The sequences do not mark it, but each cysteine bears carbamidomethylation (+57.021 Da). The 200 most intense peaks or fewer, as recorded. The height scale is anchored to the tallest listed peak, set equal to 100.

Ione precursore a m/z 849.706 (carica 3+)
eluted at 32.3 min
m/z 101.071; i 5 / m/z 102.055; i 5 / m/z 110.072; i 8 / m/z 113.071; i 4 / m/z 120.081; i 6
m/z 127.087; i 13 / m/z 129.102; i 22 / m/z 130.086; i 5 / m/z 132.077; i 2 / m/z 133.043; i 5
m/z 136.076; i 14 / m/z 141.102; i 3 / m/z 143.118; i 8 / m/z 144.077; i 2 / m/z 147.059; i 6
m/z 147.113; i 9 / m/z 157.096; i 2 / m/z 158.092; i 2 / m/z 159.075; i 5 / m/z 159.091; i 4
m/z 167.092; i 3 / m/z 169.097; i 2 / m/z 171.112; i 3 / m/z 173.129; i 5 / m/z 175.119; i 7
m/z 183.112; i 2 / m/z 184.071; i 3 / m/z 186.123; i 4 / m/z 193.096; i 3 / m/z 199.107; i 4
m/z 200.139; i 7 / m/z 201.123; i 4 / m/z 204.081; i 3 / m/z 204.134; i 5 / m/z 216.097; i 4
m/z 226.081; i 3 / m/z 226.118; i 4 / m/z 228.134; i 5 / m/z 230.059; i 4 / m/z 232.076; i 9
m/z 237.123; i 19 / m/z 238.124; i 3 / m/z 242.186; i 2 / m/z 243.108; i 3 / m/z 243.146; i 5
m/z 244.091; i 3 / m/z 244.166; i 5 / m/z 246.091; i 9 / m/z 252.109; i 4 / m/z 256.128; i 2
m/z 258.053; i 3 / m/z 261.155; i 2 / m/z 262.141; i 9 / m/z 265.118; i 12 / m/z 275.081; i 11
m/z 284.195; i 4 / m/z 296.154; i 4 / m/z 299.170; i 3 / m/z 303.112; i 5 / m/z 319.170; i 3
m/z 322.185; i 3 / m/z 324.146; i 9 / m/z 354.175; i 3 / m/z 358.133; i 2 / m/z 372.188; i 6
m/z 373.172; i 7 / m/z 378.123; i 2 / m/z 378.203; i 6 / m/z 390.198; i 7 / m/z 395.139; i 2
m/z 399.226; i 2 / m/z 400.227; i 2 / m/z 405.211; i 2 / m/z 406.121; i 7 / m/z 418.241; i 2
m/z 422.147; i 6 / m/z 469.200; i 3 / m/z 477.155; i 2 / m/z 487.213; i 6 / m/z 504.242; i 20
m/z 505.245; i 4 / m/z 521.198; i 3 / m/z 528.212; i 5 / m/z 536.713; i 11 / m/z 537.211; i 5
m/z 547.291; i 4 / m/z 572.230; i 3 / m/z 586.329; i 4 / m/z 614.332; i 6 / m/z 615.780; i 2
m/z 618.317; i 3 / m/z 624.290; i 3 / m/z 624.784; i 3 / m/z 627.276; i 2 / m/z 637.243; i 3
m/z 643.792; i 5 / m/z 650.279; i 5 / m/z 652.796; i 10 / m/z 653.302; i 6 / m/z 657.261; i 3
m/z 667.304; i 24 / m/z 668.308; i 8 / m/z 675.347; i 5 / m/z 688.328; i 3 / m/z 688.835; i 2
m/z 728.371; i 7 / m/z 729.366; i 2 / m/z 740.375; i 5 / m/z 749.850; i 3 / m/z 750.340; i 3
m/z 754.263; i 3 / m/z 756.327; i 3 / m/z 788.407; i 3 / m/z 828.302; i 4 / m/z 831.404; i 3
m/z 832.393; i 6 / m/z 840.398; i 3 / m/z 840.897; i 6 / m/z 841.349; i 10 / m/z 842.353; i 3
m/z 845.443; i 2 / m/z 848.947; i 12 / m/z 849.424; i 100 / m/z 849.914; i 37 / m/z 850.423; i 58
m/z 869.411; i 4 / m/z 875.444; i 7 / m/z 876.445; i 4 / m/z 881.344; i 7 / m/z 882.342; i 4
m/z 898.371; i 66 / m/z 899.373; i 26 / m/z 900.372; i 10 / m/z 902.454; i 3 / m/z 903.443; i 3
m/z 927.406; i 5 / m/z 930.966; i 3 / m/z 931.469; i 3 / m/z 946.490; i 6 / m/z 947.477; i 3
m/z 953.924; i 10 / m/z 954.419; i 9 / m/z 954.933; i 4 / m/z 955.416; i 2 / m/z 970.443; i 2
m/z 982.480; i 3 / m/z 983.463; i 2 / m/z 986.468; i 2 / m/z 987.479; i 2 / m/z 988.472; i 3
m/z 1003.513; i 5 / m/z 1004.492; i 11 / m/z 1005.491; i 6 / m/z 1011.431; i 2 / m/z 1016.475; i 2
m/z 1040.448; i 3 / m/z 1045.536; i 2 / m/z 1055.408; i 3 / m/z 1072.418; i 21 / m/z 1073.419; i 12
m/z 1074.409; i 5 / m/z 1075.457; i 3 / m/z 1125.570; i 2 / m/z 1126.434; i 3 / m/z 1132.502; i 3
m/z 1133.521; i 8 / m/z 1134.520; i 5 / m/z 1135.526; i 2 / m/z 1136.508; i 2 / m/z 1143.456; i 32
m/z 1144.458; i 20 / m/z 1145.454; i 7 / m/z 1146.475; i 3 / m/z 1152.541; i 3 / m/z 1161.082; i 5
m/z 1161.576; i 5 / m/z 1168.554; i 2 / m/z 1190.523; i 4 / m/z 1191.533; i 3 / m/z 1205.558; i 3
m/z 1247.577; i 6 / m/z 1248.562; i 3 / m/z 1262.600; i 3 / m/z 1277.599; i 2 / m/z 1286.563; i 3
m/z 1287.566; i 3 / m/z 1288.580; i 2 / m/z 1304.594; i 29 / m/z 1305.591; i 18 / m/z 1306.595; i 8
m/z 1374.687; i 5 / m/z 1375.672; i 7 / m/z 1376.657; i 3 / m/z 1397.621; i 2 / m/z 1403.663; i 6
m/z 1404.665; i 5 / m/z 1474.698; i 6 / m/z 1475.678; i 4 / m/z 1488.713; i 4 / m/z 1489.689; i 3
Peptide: TYLVHNFEEGGGVAMGMYNQDKS, 0.90
Modifications: none; Chemical formula: C110H163N29O37S2; Explained intensity: 21%; Bonds covered: 11 of 22; Protein match: isocitrate dehydrogenase (NADP(+)) (IDH1, A0A9L0TM63); Position in protein: 393-415; Precursor neutral mass: 2546.096 Da; Cleavage: one end was not made by the enzyme
Interpreted peaks: 101.071 [Imm-Q] | 102.055 [Imm-E] | 110.072 [Imm-H] | 120.081 [Imm-F] | 136.076 [Imm-Y] | 226.081 [int EGG-H2O] | 228.134 [int GVA] | 237.123 [a(2)] | 238.124 [a(2) 13C] | 244.091 [int EGG] | 265.118 [b(2)] | 372.188 [int QDK] | 378.203 [b(3)] | 521.198 [int YNQD] | 537.211 [int MYNQ] | 614.332 [b(5)] | 615.780 [b(11)-NH3^2] | 624.290 [b(11)^2] | 643.792 [b(12)-H2O^2] | 652.796 [b(12)^2] | 653.302 [b(12)^2 13C] | 728.371 [b(6)] | 875.444 [b(7)] | 876.445 [b(7) 13C] | 986.468 [b(8)-H2O] | 987.479 [b(8)-H2O 13C] | 1004.492 [b(8)] | 1005.491 [b(8) 13C] | 1133.521 [b(9)] | 1134.520 [b(9) 13C] | 1135.526 [b(9) 13C2] | 1247.577 [b(11)] | 1287.566 [b(12)-NH3] | 1288.580 [b(12)-NH3 13C] | 1304.594 [b(12)] | 1305.591 [b(12) 13C] | 1306.595 [b(12) 13C2] | 1375.672 [a(13)] | 1403.663 [b(13)] | 1404.665 [b(13) 13C] | 1474.698 [b(14)]

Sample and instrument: The biological material was derived from Equus caballus. Sample details: material: embryo (conceptus). Proteolysis was carried out with trypsin. Data were collected with HCD fragmentation on Q Exactive HF.